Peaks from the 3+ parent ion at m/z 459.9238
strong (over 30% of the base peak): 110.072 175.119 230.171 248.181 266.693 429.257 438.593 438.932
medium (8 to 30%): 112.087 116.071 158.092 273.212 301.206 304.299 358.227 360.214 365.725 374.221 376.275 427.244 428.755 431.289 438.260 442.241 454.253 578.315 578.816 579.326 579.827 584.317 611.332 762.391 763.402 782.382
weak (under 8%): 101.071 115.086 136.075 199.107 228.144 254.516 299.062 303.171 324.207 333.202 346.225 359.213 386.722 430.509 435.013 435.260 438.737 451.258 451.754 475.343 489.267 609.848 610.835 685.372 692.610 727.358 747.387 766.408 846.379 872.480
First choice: (tmt)-AGPEM(ox)DK(tmt)R
Conf.: 99%
Molecular formula: C52[13C]8H102N14[15N]2O18S | Bond coverage: 6 of 7 | Neutral mass: 1376.750 Da | Order taken from the database: P3-E4
Assignments: y1 +R = 175.119 | y2++ +K(tmt) = 266.693 | y3++ +D = 324.207 | b1 +(tmt)-A = 301.206 | b2 +G = 358.227 | b4 +PE = 584.317 | b6 +M(ox)D = 846.379 | y1-NH3 = 158.092 | b6-CH4SO = 782.382 | a1 = 273.212 | prec-NH3+++ = 454.253 | imm R-NH3 = 112.087 | cleaved tag = 230.171

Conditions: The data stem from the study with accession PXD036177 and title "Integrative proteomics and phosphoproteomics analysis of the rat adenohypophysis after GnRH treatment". Sample species: Rattus norvegicus. The sample: material: adenohypophysis; multiplexed conditions: negative control and GnRH (gonadorelin) treated. Cleaved with trypsin. The instrument was Q Exactive HF, and the fragmentation method was HCD.